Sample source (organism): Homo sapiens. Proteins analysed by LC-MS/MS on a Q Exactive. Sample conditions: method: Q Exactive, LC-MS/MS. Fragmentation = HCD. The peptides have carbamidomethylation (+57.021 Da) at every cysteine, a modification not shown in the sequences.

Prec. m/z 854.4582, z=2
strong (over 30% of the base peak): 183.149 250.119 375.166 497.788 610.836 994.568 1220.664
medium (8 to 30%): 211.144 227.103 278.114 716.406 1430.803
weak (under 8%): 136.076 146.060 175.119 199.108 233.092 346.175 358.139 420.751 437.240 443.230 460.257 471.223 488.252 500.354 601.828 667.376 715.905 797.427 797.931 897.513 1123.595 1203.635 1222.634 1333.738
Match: NYPIPEPGPNEVLLR
Probability correct: 0.99
Mods: none
Chemical formula: C78H122N20O23
Theoretical neutral mass: 1706.8992 Da
Mass error: +1.6 ppm
Explained intensity: 97%
Backbone bonds with an ion: 9 of 14
From protein: Sorbitol dehydrogenase (SORD, Q00796)
Protein positions: 24-38
Taxon: Homo sapiens
Measured neutral mass: 1706.902 Da
Fragment annotation:
* 136.08 = imm(Y)
* 175.12 = y1
* 183.15 = PI-CO internal
* 199.11 = PE-CO internal
* 211.14 = PI internal
* 227.10 = PE internal
* 250.12 = a2
* 278.11 = b2
* 358.14 = b3-NH3
* 375.17 = b3
* 420.75 = y7^2
* 437.24 = PIPE internal
* 460.26 = a4
* 471.22 = b4-NH3
* 488.25 = b4
* 497.79 = y9^2
* 500.35 = y4
* 601.83 = y11-H2O^2
* 610.84 = y11^2
* 667.38 = y12^2
* 715.91 = y13^2
* 716.41 = y13^2+i
* 797.43 = y14^2
* 797.93 = y14^2+i
* 897.51 = y8
* 994.57 = y9
* 1203.64 = y11-NH3
* 1220.66 = y11
* 1333.74 = y12
* 1430.80 = y13